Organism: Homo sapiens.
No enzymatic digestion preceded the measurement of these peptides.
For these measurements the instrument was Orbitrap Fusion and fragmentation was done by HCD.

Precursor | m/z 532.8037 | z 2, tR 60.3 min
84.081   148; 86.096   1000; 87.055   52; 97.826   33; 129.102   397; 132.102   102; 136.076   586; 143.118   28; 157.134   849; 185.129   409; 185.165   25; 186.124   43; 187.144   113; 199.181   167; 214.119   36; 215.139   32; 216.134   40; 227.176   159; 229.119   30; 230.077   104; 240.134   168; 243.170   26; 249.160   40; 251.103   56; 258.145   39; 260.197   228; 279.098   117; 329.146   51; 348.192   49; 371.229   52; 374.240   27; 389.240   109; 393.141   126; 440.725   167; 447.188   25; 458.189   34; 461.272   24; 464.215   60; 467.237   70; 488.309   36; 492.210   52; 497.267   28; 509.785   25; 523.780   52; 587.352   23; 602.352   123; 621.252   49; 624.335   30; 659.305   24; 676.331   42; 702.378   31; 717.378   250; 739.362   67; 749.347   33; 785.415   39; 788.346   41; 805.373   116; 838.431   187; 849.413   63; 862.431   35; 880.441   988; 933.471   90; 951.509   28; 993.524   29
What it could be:
#1 ILVDYSKNL | secure, 98%
Modifications: none
Elemental formula: C49H81N11O15
Calculated mass: 1063.5914 Da
Share of listed intensity explained: 31%
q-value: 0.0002
Protein match: Glucose-6-phosphate isomerase (GPI, P06744)
Measured neutral mass: 1063.593 Da
Order taken from the database: K7-N8
Explained peaks:
mz,ion
132.10,y1
374.24,y3
461.27,y4
624.34,y5
739.36,y6
838.43,y7
951.51,y8
227.18,b2
229.12,y2-NH3
199.18,a2
84.08,immonium K-NH3
86.10,immonium L/I
87.06,immonium N
136.08,immonium Y
Looks chimeric with: ALYDNVEKL (2+), giving b2 185.13, y2 260.20, b3 348.19, y3 389.24, y4 488.31, y5 602.35, b6 676.33, y6 717.38, b7 805.37, y7 880.44, b8 933.47, y8 993.52